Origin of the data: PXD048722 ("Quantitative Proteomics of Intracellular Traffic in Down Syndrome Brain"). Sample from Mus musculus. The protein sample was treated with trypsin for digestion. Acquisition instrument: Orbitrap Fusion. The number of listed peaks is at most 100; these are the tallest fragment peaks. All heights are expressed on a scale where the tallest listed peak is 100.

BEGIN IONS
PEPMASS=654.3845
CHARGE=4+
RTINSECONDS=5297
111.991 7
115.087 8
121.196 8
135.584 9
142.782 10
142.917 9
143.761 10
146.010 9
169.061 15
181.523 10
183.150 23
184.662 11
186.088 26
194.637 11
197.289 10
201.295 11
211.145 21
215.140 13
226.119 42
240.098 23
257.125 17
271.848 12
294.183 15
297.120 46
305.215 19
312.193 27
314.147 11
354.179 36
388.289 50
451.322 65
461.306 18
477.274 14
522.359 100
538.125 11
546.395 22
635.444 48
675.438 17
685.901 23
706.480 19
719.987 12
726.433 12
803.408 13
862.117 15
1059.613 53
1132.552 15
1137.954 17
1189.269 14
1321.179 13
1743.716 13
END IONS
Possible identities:
1) LK[TMTpro]EQGQAPITPQQGQALAK[TMTpro]: 90%
Mods: a TMTpro tag on K2 and a TMTpro tag on K19 | Monoisotopic mass: 2613.5099 Da | Error: -0.4 ppm | Protein: Rho-related GTP-binding protein RhoG (Rhog, P84096) | Residues: 129-147 | Species: Mus musculus | Observed mass: 2613.509 Da | Stretches of unproven order: L1-K2, Q4-A7, P8-T10, P11-Q15
Explained peaks: y2 522.359 | y1 451.322 | b7 1059.613 | y3 635.444 | internal-PQQ 354.179 | internal-PIT 312.193 | b10(2+) 685.901 | b2 546.395 | cleaved tag 305.215 | y4 706.480 | b3 675.438 | internal-GQA 257.125 | internal-PIT-18 294.183 | internal-QGQ 314.147